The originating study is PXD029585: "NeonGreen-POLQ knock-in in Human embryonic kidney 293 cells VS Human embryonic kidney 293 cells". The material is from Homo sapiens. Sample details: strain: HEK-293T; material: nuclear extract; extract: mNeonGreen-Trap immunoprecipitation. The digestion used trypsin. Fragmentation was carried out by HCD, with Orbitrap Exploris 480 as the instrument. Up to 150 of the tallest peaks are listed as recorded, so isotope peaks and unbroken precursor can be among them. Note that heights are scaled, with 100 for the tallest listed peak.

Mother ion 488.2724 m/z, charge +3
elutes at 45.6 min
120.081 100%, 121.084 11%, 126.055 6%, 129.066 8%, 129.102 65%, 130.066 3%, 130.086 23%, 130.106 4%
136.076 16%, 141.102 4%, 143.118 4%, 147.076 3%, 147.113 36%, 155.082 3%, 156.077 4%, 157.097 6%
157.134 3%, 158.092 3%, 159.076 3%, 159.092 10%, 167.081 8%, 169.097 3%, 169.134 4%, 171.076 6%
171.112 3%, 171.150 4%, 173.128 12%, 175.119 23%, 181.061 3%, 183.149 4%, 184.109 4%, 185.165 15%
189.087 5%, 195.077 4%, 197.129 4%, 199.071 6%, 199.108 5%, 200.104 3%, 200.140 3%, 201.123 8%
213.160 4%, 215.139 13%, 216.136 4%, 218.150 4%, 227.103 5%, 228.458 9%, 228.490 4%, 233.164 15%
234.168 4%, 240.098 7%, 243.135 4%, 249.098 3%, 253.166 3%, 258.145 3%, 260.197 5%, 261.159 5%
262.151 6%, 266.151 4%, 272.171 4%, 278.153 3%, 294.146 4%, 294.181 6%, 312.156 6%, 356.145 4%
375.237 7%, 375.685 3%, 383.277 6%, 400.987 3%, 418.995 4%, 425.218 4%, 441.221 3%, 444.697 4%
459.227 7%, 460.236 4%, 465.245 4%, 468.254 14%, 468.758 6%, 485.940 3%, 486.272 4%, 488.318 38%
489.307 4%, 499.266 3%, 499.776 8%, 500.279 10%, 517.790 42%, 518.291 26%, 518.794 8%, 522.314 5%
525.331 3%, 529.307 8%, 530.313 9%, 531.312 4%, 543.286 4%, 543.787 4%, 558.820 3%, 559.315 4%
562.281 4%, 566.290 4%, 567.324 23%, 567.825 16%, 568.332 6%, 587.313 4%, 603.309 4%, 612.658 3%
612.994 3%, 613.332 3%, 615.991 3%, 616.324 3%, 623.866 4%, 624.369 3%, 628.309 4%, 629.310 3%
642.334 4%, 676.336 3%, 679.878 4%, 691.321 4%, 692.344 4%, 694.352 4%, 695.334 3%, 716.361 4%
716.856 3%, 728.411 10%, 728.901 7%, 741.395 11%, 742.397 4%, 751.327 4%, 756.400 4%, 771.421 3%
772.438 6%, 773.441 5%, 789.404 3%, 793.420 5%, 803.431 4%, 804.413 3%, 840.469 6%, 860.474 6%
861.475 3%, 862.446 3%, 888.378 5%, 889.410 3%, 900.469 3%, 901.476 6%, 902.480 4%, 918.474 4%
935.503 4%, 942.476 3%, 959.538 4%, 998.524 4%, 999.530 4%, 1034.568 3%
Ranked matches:
1) ESLVVNRVTGNFK, confident
Mods: none
Elemental formula: C64H107N19O20
Monoisotopic mass: 1461.7940 Da
Precursor error: +1.0 ppm
Backbone bonds with an ion: 8 of 12
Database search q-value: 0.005
Source protein: Lamina-associated polypeptide 2, isoforms beta/gamma (TMPO, P42167)
Position in protein: 291-303
Measured neutral mass: 1461.795 Da
Assignments:
  120.081 F immonium
  121.084 F immonium isotope
  129.102 y1-H2O
  130.086 y1-NH3
  130.106 y1-H2O isotope
  147.113 y1
  189.087 a2
  199.071 b2-H2O
  258.145 int. VTG
  294.181 y2
  312.156 b3-H2O
  465.245 y4
  468.254 y8^2
  468.758 y8^2 isotope
  517.790 y9^2
  518.291 y9^2 isotope
  518.794 y9^2 2nd isotope
  566.290 y5
  567.324 y10^2
  567.825 y10^2 isotope
  568.332 y10^2 2nd isotope
  623.866 y11^2
  624.369 y11^2 isotope
  918.474 y8-NH3
  935.503 y8
  1034.568 y9